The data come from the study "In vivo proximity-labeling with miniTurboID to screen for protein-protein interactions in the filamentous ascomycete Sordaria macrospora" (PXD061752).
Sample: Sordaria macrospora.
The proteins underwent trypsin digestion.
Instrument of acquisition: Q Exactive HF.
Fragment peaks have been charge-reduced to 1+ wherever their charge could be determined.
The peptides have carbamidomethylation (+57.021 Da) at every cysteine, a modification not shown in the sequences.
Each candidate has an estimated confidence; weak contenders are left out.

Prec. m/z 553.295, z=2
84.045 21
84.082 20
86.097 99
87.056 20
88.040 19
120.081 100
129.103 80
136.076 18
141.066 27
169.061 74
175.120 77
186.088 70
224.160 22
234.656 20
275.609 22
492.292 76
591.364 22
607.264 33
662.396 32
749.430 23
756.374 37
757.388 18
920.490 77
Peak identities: imm Q-NH3 = 84.045; imm N = 87.056; imm F = 120.081; b2-NH3 = 169.061; y1 = 175.120; b2 = 186.088; y4 = 492.292; y5 = 591.364; y6 = 662.396; y7 = 749.430; y9 = 920.490
Top hit: GQGNSAVFVAR
Chance of being right: 0.90
Modifications: none
Formula: C47H76N16O15
Explained intensity: 59%
Bond coverage: 6 of 10
Measured neutral mass: 1104.575 Da
Residues whose order the peaks leave open: G1-Q2, G3-N4, F8-A10